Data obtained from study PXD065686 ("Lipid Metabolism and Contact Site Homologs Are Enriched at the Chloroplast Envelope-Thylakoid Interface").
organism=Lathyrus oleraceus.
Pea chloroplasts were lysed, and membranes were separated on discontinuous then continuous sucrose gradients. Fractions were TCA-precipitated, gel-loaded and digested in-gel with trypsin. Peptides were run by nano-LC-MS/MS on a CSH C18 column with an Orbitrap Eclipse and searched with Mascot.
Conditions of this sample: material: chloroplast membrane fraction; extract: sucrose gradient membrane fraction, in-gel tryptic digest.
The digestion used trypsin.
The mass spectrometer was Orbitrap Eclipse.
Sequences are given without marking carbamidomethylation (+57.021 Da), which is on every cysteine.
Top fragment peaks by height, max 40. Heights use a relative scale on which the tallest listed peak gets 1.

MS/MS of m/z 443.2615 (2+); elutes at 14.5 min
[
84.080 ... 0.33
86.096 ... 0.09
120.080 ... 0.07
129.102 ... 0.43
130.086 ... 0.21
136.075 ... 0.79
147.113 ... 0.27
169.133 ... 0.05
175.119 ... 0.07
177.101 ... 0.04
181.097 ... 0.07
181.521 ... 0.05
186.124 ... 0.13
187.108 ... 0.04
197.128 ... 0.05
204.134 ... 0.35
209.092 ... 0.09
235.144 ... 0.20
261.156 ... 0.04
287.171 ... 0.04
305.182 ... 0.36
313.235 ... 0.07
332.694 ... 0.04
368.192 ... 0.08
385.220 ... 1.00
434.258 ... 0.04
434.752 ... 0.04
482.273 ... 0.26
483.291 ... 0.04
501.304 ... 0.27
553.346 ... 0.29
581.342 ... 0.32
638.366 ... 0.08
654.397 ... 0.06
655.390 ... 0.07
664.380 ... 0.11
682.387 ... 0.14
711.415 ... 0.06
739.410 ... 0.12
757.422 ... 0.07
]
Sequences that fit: {"RLDPVTGK": "almost certain"}
Modified residues: none
Formula: C38H68N12O12
Precursor error: +0.5 ppm
Matched intensity: 76%
Bonds covered: 5 of 7
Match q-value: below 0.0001
Labelled peaks:
m/z 147.113: y1
m/z 204.134: y2
m/z 305.182: y3
m/z 501.304: y5
m/z 385.220: b3
m/z 482.273: b4
m/z 581.342: b5
m/z 682.387: b6
m/z 739.410: b7
m/z 129.102: y1-H2O
m/z 130.086: y1-NH3
m/z 186.124: y2-H2O
m/z 187.108: y2-NH3
m/z 287.171: y3-H2O
m/z 483.291: y5-H2O
m/z 368.192: b3-NH3
m/z 664.380: b6-H2O
m/z 332.694: b6-H2O++
m/z 553.346: a5
m/z 654.397: a6
m/z 711.415: a7
m/z 434.258: p-H2O++
m/z 434.752: p-NH3++
m/z 169.133: int. PV-CO
m/z 197.128: int. PV
m/z 84.080: immonium K-NH3
m/z 86.096: immonium L/I